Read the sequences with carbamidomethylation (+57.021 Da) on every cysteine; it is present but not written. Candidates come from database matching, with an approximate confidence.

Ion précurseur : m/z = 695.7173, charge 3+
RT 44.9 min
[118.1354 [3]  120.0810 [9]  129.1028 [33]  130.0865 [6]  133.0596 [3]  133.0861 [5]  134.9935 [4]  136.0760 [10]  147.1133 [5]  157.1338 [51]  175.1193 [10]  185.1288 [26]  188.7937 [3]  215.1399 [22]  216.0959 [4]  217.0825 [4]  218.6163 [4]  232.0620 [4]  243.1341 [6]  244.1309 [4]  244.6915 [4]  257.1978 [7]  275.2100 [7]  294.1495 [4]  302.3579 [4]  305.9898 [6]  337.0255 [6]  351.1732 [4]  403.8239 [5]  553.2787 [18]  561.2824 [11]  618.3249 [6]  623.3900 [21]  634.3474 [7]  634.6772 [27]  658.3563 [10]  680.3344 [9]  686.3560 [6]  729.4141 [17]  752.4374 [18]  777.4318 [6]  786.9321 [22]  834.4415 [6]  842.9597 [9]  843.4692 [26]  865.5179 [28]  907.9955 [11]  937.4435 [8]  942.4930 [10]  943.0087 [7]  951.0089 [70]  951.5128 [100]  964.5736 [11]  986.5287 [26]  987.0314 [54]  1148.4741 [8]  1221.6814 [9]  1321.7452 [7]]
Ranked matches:
1) LASELNHVQEVLEGYKKK: 99%
Mods: none; Chemical formula: C93H153N25O29; Monoisotopic mass: 2084.1266 Da; Error: +1.7 ppm; Bond coverage: 11 of 17; Residues whose order the peaks leave open: S3-E4, L5-N6, H7-V8, Q9-E10, G14-K16
Peak assignments:
[118.1354 [3] [n/a]  120.0810 [9] [n/a]  129.1028 [33] [y1-H2O]  130.0865 [6] [y1-NH3]  133.0596 [3] [n/a]  133.0861 [5] [n/a]  134.9935 [4] [n/a]  136.0760 [10] [imm(Y)]  147.1133 [5] [y1]  157.1338 [51] [a2]  175.1193 [10] [n/a]  185.1288 [26] [b2]  188.7937 [3] [n/a]  215.1399 [22] [int(EL-CO)]  216.0959 [4] [n/a]  217.0825 [4] [int(SE)]  218.6163 [4] [n/a]  232.0620 [4] [n/a]  243.1341 [6] [int(EL)]  244.1309 [4] [n/a]  244.6915 [4] [n/a]  257.1978 [7] [y2-H2O]  275.2100 [7] [y2]  294.1495 [4] [n/a]  302.3579 [4] [n/a]  305.9898 [6] [n/a]  337.0255 [6] [n/a]  351.1732 [4] [n/a]  403.8239 [5] [n/a]  553.2787 [18] [n/a]  561.2824 [11] [b10++]  618.3249 [6] [n/a]  623.3900 [21] [y5]  634.3474 [7] [y16+++]  634.6772 [27] [n/a]  658.3563 [10] [b12-H2O++]  680.3344 [9] [n/a]  686.3560 [6] [n/a]  729.4141 [17] [y12++]  752.4374 [18] [y6]  777.4318 [6] [y13-H2O++]  786.9321 [22] [n/a]  834.4415 [6] [n/a]  842.9597 [9] [y14++]  843.4692 [26] [n/a]  865.5179 [28] [y7]  907.9955 [11] [n/a]  937.4435 [8] [n/a]  942.4930 [10] [y16-NH3++]  943.0087 [7] [n/a]  951.0089 [70] [y16++]  951.5128 [100] [y16++ iso1]  964.5736 [11] [y8]  986.5287 [26] [y17++]  987.0314 [54] [y17++ iso1]  1148.4741 [8] [n/a]  1221.6814 [9] [y10]  1321.7452 [7] [n/a]]

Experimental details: Origin (species): Homo sapiens. The proteins were cleaved with trypsin. Fragmentation method: HCD.